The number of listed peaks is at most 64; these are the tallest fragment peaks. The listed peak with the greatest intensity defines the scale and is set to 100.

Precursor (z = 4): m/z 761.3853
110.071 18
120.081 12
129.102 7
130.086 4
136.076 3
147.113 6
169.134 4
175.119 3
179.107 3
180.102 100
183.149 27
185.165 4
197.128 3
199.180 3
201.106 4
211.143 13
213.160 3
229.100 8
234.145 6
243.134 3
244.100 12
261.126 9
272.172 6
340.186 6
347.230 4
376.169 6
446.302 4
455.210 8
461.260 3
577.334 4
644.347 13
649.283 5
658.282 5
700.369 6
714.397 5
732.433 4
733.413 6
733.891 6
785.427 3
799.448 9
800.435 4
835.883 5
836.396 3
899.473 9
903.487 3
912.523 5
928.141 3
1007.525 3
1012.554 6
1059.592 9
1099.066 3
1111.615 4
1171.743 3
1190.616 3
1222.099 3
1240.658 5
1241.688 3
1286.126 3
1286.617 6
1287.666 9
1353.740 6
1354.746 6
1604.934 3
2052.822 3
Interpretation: IM[+15.9949]PLEDMN[+0.9840]EFTTHILEVINAHMVLSK (more likely than not, 75%) / IM[+15.9949]PLEDMNEFTTHILEVINAHMVLSK at M+1 (less likely, 15%)
Either deamidation, or the instrument picked a heavier isotope.
Protein's organism: Homo sapiens
Fragment matches (top candidate):
Imm-H: 110.07
Imm-F: 120.08
y8: 899.47
b2: 261.13
int PLED: 455.21
y1-H2O: 129.10
y1: 147.11
y22++: 1286.62
int PLE: 340.19
y12 isotope: 1354.75
y2: 234.15
y9: 1012.55
y12: 1353.74
y6: 714.40
y11: 1240.66
y10: 1111.62
y3: 347.23
y1-NH3: 130.09
y5: 577.33
y4: 446.30
y21++: 1222.10
y16++: 903.49
y24+++: 928.14
b2-CH4SO: 197.13
y19++: 1099.07
y7: 785.43

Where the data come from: Species sampled: Homo sapiens. Sample conditions: strain: VCaP; material: prostate cancer cell line. Proteins were cut into peptides with trypsin. The measurements used Q Exactive Plus as the mass spectrometer and HCD for fragmentation.